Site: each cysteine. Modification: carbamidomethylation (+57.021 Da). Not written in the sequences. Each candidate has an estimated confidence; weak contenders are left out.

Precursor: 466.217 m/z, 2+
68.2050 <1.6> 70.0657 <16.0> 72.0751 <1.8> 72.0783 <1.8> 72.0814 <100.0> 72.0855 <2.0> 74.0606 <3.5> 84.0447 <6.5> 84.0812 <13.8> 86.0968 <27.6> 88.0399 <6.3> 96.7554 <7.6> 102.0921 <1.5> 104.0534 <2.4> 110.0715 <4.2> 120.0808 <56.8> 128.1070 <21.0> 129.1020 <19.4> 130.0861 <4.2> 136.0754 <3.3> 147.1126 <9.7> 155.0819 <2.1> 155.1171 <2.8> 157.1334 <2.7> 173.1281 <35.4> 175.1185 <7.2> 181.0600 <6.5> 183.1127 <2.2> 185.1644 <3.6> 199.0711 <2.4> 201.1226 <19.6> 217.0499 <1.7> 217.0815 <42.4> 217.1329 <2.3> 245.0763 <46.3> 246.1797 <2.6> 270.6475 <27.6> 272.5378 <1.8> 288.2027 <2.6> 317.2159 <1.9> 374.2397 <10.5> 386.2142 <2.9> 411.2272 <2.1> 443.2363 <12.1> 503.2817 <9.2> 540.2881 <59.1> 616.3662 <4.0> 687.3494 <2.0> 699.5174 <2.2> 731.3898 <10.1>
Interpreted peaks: 175.1185 y1, 386.2142 y3, 443.2363 y4, 540.2881 y5, 270.6475 y5 2+, 687.3494 y6, 245.0763 b2, 88.0399 a1, 217.0815 a2, 155.0819 internal-PG, 70.0657 imm P, 84.0447 imm E-H2O, 120.0808 imm F
First choice: DEFPGPNR - 99%
PTMs: none; Chemical formula: C40H58N12O14; Monoisotopic mass: 930.4195 Da; Bonds covered: 5 of 7; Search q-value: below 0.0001; Measured neutral mass: 930.419 Da; Order not fixed by the main ion series: D1-E2, P6-N7
Further peaks fit a co-eluting peptide: VTDLEGAVK, 2+, precursor 466.26. Ions: 147.1126 y1, 201.1226 b2, 246.1797 y2, 317.2159 y3, 374.2397 y4, 503.2817 y5, 616.3662 y6, 731.3898 y7

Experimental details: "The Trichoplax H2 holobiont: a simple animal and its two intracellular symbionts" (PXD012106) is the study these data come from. Biological source: Trichoplax sp. H2. The sample: material: whole animals. Digested with trypsin. The measurements used Q Exactive as the mass spectrometer and HCD for fragmentation.